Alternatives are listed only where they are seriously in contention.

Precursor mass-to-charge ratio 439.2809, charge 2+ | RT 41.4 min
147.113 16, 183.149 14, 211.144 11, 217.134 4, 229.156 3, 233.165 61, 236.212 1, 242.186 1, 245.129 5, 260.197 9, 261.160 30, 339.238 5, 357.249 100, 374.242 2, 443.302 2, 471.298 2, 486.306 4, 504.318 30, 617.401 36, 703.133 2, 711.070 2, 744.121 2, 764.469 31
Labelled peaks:
147.113 → y1
183.149 → internal PL-CO
211.144 → internal PL
217.134 → internal FP-CO
233.165 → a2
242.186 → y2-H2O
245.129 → internal FP
260.197 → y2
261.160 → b2
339.238 → y3-H2O
357.249 → y3
374.242 → b3
471.298 → internal LFPL
486.306 → y4-H2O
504.318 → y4
617.401 → y5
764.469 → y6
Leading candidate: LFLFPLK
Confidence: 0.99
Not ruled out: -
PTMs: none
Chemical formula: C47H72N8O8
Precursor mass error: -0.1 ppm
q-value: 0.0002
Order not fixed by the main ion series: none

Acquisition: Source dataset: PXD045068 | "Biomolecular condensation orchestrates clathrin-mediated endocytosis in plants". Taxon: Arabidopsis thaliana. PSB-D Arabidopsis cell suspension cultures expressing AtEH1-linker-TurboID; biotinylated proteins streptavidin-enriched and digested; LC-MS/MS on Q Exactive; Mascot search; enrichment scored against unrelated-bait TurboID datasets. Sample details: strain: PSB-D; material: cell suspension culture. Protein cleavage by trypsin. These spectra were measured on Q Exactive.